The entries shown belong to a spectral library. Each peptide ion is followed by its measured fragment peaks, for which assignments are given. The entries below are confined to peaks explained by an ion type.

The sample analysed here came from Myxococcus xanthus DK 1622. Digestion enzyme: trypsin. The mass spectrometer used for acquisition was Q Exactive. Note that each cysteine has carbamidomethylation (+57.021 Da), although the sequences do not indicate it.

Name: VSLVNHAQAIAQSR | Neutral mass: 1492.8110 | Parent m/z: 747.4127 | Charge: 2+
#            Mass         int          ion
===================================================
1            110.072      217          imm(H)
2            158.092      109          y1-NH3
3            175.119      369          y1
4            187.107      153          b2
5            200.103      150          AQ internal
6            201.124      98           SL internal
7            216.099      86           QS internal
8            252.109      124          NH internal
9            262.151      137          y2
10           282.181      706          b3-H2O
11           300.191      313          b3
12           371.266      125          a4
13           390.209      138          y3
14           399.260      98           b4
15           461.246      338          y4
16           491.264      353          y9(2+)
17           548.285      312          y10(2+)
18           574.333      207          y5
19           589.308      83           y11-NH3(2+)
20           597.822      146          y11(2+)
21           622.365      141          a6
22           645.372      325          y6
23           650.367      204          b6
24           654.365      213          y12(2+)
25           689.364      93           y13-NH3(2+)
26           697.880      244          y13(2+)
27           721.396      147          b7
28           738.410      116          p-H2O(2+)
29           738.902      430          p-NH3(2+)
30           773.426      557          y7
31           844.463      999          y8
32           849.454      47           b8
33           920.491      82           b9
34           981.524      598          y9
35           1033.578     85           b10
36           1078.541     46           y10-NH3
37           1095.562     748          y10
38           1194.630     171          y11
//
Match probability: 99%

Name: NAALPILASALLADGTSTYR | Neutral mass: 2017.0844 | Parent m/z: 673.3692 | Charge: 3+
#            Mass         int          ion
===================================================
1            158.093      328          a2
2            175.119      874          y1
3            186.087      684          b2
4            257.124      999          b3
5            324.227      247          LPI internal
6            343.198      106          LASA internal
7            370.209      202          b4
8            395.264      214          ALPI internal
9            580.338      201          b6
10           684.332      548          y6
11           799.357      771          y7
12           870.392      919          y8
13           983.474      382          y9
14           1096.552     170          y10
//
Match probability: 99%

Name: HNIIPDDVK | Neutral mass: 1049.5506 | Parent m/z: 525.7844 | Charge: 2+
#            Mass         int          ion
===================================================
1            84.081       312          imm(K-NH3)
2            86.097       999          imm(L/I)
3            87.056       61           imm(N)
4            110.072      740          imm(H)
5            129.102      430          y1-H2O
6            130.086      188          y1-NH3
7            147.113      294          y1
8            228.134      76           NI internal
9            235.083      51           b2-NH3
10           246.181      239          y2
11           252.109      220          b2
12           328.114      92           PDD internal
13           347.183      81           b3-H2O
14           365.193      140          b3
15           478.277      187          b4
16           573.287      217          y5
17           799.452      64           y7
18           805.383      57           b7
//
Match probability: 99%

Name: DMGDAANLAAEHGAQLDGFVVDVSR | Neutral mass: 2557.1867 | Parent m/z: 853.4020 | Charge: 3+
#            Mass         int          ion
===================================================
1            219.080      999          a2
2            228.135      136          NL internal
3            244.093      132          GDA internal
4            247.075      458          b2
5            304.096      242          b3
6            361.220      337          y3
7            419.122      165          b4
8            476.249      164          y4
9            490.159      92           b5
10           575.316      206          y5
11           674.386      205          y6
12           750.385      217          y14(2+)
13           821.448      95           y7
14           850.426      119          y16(2+)
15           877.431      87           y17-NH3(2+)
16           878.474      504          y8
17           885.944      347          y17(2+)
18           942.483      183          y18(2+)
19           993.506      395          y9
20           999.506      277          y19(2+)
21           1035.026     315          y20(2+)
22           1070.549     236          y21(2+)
23           1106.582     201          y10
24           1156.569     373          y23(2+)
25           1234.640     120          y11
26           1305.677     113          y12
27           1362.701     420          y13
28           1499.765     147          y14
//
Match probability: 99%

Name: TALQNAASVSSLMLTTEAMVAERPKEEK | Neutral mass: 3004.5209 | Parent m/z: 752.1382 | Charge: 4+
#            Mass         int          ion
===================================================
1            276.156      114          y2
2            414.236      108          b4
3            630.340      123          y5
4            644.334      236          y11(2+)
5            708.859      190          y12(2+)
6            739.373      109          b8-H2O
7            740.360      173          b8-NH3
8            759.387      384          y13(2+)
9            786.445      103          y6
10           800.900      102          y14-H2O(2+)
11           809.910      999          y14(2+)
12           856.458      113          b9
13           857.450      210          y15-H2O(2+)
14           866.450      864          y15(2+)
15           915.488      106          y7
16           922.965      133          y16-H2O(2+)
17           931.971      765          y16(2+)
18           986.525      324          y8
19           988.520      255          y17(2+)
20           1012.505     181          b11-H2O
21           1032.027     212          y18(2+)
22           1075.550     281          y19(2+)
23           1085.609     190          y9
24           1125.583     101          b12-H2O
25           1216.639     170          y10
26           1239.652     436          y23(2+)
27           1287.669     155          y11
//
Match probability: 99%